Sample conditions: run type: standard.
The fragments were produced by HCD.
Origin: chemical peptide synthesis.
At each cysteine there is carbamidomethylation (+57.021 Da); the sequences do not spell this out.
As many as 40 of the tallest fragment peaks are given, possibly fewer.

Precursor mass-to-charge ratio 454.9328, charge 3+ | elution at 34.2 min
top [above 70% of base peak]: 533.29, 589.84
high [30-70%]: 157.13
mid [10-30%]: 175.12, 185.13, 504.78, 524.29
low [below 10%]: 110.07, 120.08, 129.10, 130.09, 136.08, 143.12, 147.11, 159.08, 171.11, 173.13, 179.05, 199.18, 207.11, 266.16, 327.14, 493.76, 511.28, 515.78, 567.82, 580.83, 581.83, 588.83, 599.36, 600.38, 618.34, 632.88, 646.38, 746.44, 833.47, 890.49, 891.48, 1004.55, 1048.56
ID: ALIGTGSFSRVVR (90%)
Modified residues: none | Elemental formula: C60H103N19O17 | Theoretical neutral mass: 1361.7779 Da | Mass error: -1.0 ppm | Share of listed intensity explained: 83% | Bonds covered: 5 of 12
Peak assignments:
- y1 +R, 175.12
- y9++, 504.78
- y10++ +G, 533.29
- y11++ +I, 589.84
- y12++ +L, 646.38
- b2 +AL, 185.13
- y5-NH3, 599.36
- y6-NH3, 746.44
- y7-NH3, 833.47
- y8-NH3, 890.49
- y10-NH3, 1048.56
- y10-H2O++, 524.29
- y11-H2O++, 580.83
- a2, 157.13
- int(IG-CO), 143.12
- int(GT), 159.08
- int(IG), 171.11
- imm. F, 120.08